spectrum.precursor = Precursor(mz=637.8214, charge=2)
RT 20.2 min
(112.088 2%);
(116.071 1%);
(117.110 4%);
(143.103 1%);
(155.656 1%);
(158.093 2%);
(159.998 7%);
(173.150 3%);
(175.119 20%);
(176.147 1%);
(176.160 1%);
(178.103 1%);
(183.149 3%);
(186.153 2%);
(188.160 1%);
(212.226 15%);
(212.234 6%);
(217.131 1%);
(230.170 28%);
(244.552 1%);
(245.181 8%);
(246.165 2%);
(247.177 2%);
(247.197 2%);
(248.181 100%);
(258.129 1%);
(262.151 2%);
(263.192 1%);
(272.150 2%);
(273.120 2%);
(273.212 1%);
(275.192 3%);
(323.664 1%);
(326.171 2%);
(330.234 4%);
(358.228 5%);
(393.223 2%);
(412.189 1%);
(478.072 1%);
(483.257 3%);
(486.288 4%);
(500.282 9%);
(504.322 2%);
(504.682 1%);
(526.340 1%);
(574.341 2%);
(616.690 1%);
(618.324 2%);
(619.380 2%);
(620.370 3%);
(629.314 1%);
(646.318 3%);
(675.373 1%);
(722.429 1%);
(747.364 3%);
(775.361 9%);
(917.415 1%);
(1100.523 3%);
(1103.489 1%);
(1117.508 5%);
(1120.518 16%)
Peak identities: {"y1 +R": 175.119, "y4 +PLD": 500.282, "y7 +QC(cam)E": 917.415, "b1 +(tmt)-Q": 358.228, "b2 +Q": 486.288, "b3 +C(cam)": 646.318, "b4 +E": 775.361, "b7 +PLD": 1100.523, "y1-17": 158.093, "y2-17": 273.120, "y4-17": 483.257, "a1": 330.234, "a3": 618.324, "a4": 747.364, "int. PLD": 326.171, "Imm-R-17": 112.088, "intact tag": 230.170}
Interpretation: (tmt)-QQC(cam)EPLDR
Match probability: 0.99
PTMs: a TMT 6/10/11-plex tag on the N-terminus and carbamidomethylation on C3 | Chemical formula: C49[13C]4H88N15[15N]O18S | Calculated mass: 1273.6288 Da | Backbone bonds with an ion: 5 of 7 | From protein: DUF1400 domain-containing protein (Synpcc7942_0391, Q31R96) | Taxon: Synechococcus elongatus | Measured neutral mass: 1273.628 Da

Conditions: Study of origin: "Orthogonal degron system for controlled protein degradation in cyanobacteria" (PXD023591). The sample was sourced from Synechococcus elongatus PCC 7942 = FACHB-805. Recorded for this sample: strain: PCC 7942; method: TMT labelling, nanoLC-MS/MS Q Exactive HF-X, HCD DDA; mixed conditions: uninduced, 2 h induced, 4 h induced degron system (3 replicates each). Digestion enzyme: trypsin.